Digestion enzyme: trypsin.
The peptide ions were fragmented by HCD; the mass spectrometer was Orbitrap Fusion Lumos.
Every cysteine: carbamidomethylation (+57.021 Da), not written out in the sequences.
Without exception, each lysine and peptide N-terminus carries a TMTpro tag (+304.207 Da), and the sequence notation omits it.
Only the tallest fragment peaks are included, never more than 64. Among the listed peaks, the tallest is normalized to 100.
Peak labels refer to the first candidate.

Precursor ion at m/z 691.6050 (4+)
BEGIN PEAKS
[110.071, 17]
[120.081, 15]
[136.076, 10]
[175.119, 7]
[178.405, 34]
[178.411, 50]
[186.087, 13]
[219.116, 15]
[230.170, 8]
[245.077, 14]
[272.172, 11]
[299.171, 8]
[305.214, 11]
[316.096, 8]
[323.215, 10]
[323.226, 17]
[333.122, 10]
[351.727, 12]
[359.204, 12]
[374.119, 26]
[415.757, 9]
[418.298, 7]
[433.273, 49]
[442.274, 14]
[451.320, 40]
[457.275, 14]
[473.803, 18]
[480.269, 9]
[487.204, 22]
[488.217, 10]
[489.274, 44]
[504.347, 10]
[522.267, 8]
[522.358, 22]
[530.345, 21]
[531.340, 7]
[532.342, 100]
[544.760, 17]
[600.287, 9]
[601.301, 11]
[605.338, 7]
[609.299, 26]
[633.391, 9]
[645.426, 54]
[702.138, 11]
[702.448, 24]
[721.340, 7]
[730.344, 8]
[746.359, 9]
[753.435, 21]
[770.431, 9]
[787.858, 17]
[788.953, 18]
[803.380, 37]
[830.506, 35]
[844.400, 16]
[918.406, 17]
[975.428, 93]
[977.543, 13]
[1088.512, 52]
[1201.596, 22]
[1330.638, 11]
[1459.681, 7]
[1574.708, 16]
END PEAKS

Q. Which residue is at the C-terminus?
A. R (arginine).

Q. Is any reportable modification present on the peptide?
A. Yes, as follows: oxidation on M6.

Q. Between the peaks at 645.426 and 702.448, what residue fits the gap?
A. Gap 57.022: glycine (G), residue mass 57.021.

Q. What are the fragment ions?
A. 175.119 = y1+ +R | 272.172 = y2+ +P | 359.204 = y3+ +S | 522.267 = y4+ +Y | 609.299 = y5+ +S | 746.359 = y6+ +H | 803.380 = y7+ +G | 918.406 = y8+ +D | 975.428 = y9+ +G | 488.217 = y9++ | 1088.512 = y10+ +L | 544.760 = y10++ | 1201.596 = y11+ +L | 601.301 = y11++ | 1330.638 = y12+ +E | 1459.681 = y13+ +E | 730.344 = y13++ | 1574.708 = y14+ +D | 787.858 = y14++ | 844.400 = y15++ +I | 433.273 = b1+ +Q | 532.342 = b2+ +V | 645.426 = b3+ +L | 702.448 = b4+ +G | 830.506 = b5+ +Q | 977.543 = b6+ +M[Oxidation] | 721.340 = y13-H2O++ | 504.347 = a2+ | 186.087 = GQ internal | 245.077 = DE internal | 299.171 = LGQ internal | 333.122 = GQM[Oxidation] internal | 374.119 = DEE internal | 487.204 = IDEE internal | 110.071 = immonium H | 136.076 = immonium Y | 305.214 = tag ion

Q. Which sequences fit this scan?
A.
  QVLGQM[Oxidation]VIDEELLGDGHSYSPR	firm, 99%